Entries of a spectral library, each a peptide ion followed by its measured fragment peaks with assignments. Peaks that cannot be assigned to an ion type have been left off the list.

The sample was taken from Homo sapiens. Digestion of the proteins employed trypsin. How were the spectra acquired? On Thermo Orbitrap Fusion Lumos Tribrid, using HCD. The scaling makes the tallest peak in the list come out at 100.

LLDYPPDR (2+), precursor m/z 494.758
86.096	100	immonium L/I
136.076	13	immonium Y
158.091	4	y1-17
175.119	27	y1
199.180	26	a2
227.175	7	b2
342.203	6	b3
387.202	5	y3
467.227	7	y4-17
484.253	19	y4
647.318	24	y5
762.343	8	y6
Probability correct: 98%

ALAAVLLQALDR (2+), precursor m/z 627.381
115.087	3	int AA-28
143.082	6	int AA
143.117	6	int AV-28
157.133	94	a2
158.092	3	y1-17
171.113	5	int AV
175.119	55	y1
185.128	70	b2
185.164	6	int VL-28
200.102	3	int QA
213.159	5	int VL
242.150	34	int LQ
256.165	94	b3
273.118	5	y2-17
284.197	10	int AVL
290.146	13	y2
299.208	13	a4
313.187	25	int LQA
327.202	54	b4
355.234	22	int LLQ
397.281	3	int AVLL
398.276	12	a5
403.231	11	y3
426.271	26	b5
457.237	4	y4-17
474.267	29	y4
539.353	6	b6
584.314	7	y5-18
585.301	13	y5-17
602.325	48	y5
698.379	3	y6-17
715.408	76	y6
811.470	3	y7-17
828.492	100	y7
927.559	47	y8
998.596	28	y9
1069.631	26	y10
Probability correct: 99%

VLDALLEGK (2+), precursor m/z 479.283
84.081	7	immonium K-17
86.096	100	immonium L/I
129.102	10	y1-18
130.086	6	y1-17
147.113	10	y1
185.127	5	int AL
185.164	75	a2
187.071	9	int DA
201.122	4	int LD-28
204.134	33	y2
213.159	12	b2
229.117	5	int LD
243.135	7	int LE
300.155	48	int LDA
315.166	16	y3-18
328.187	5	b3
333.177	23	y3
413.238	14	int LDAL
446.260	22	y4
559.344	12	y5
630.381	11	y6
745.412	16	y7
858.494	6	y8
Probability correct: 99%

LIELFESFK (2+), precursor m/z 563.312
84.081	5	immonium K-17
86.096	100	immonium L/I
120.080	14	immonium F
129.102	6	y1-18
130.086	4	y1-17
147.112	9	y1
199.180	55	a2
215.138	6	int IE-28
227.175	13	b2
243.132	9	int IE
277.117	6	int FE
294.182	6	y2
356.216	5	b3
381.212	18	y3
510.258	10	y4
657.321	14	y5
770.406	7	y6
899.451	14	y7
Probability correct: 99%

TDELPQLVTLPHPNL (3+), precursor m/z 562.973
101.071	13	immonium Q
102.055	8	immonium E
189.086	16	a2
198.124	13	int PQ-28
207.124	25	int PH-28
212.104	24	int PN
217.081	36	b2
226.118	82	int PQ
235.118	54	int PH
339.201	26	int LPQ
343.198	100	y3
346.124	67	b3
449.248	18	int TLPH
459.210	40	b4
462.248	15	y4-18
577.311	78	y5
666.314	22	b6-18
684.324	33	b6
791.440	37	y7
797.408	19	b7
890.508	16	y8
1003.590	14	y9
Probability correct: 99%